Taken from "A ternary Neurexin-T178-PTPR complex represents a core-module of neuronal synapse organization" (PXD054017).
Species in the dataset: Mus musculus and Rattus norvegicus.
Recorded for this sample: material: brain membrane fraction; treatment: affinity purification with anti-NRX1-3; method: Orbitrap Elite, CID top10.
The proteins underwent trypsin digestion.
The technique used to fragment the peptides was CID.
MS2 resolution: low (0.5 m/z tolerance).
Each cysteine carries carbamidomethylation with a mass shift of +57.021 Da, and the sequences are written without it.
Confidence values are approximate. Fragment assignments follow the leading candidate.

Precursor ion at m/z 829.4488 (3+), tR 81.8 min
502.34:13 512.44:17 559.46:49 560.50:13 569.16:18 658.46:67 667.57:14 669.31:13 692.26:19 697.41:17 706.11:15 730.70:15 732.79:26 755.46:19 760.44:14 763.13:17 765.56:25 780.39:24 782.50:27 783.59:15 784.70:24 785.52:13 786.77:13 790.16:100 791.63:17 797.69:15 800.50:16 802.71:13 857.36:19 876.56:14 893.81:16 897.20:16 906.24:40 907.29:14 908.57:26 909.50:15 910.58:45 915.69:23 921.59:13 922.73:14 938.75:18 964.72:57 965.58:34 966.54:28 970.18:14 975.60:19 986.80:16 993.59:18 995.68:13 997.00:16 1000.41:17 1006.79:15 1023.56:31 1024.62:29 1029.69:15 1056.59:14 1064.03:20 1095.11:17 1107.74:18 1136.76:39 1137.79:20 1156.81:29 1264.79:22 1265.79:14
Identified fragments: {"502.34": "y4", "559.46": "y5 +G", "658.46": "y6 +V", "908.57": "y8 +SY", "965.58": "y9 +G", "782.50": "b6", "910.58": "b7 +Q", "1023.56": "b8 +L", "1136.76": "b9 +L", "569.16": "b9++", "1264.79": "b10 +Q", "697.41": "b11++ +E", "790.16": "b13++ +QG", "964.72": "b16++ +SYV", "1156.81": "b20++", "906.24": "b15-H2O++", "995.68": "a8", "512.44": "b8++ or a4", "560.50": "y5 iso1", "783.59": "b6 iso1", "1137.79": "b9 iso1", "1265.79": "b10 iso1"}
Call: [Formyl]-LLREELQLLQEQGSYVGEVVR
Reliability: favoured